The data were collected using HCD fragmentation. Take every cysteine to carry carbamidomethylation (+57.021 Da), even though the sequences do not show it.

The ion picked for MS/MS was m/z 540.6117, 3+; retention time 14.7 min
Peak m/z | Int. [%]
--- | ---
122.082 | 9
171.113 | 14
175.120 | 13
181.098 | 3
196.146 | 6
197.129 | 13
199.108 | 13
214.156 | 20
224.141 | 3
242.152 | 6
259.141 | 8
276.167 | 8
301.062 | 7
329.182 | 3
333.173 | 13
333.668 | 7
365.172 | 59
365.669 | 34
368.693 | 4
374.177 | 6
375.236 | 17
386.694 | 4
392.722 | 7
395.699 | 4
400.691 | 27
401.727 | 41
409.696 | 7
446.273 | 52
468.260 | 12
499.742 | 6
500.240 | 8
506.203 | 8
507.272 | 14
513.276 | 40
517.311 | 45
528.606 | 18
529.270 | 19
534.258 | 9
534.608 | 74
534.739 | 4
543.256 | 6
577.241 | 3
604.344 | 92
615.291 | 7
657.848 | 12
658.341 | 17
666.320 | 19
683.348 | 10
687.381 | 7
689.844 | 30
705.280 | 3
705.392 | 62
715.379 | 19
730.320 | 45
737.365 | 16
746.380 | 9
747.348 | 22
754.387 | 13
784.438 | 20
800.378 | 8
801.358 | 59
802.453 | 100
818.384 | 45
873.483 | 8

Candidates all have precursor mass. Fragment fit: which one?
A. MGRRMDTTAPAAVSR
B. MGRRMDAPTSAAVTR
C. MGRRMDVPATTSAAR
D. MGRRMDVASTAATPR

The answer is MGRRMDAPTSAAVTR, option B.

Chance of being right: 0.99
Fragment ions: AV internal at 171.113, y1 at 175.120, PT-H2O internal at 181.098, PT internal at 199.108, AAV internal at 242.152, y2-NH3 at 259.141, y2 at 276.167, SAAV internal at 329.182, b6-H2O++ at 365.172, b6++ at 374.177, y3 at 375.236, y8-H2O++ at 392.722, b7-H2O++ at 400.691, y8++ at 401.727, b7++ at 409.696, y4 at 446.273, b9-H2O++ at 499.742, y5 at 517.311, parent-H2O+++ at 534.608, b10-H2O++ at 543.256, y6 at 604.344, b5-NH3 at 615.291, y7-H2O at 687.381, y7 at 705.392, b6-NH3 at 730.320, b6 at 747.348, y8-H2O at 784.438, b7-H2O at 800.378, b7-NH3 at 801.358, y8 at 802.453, b7 at 818.384, y9 at 873.483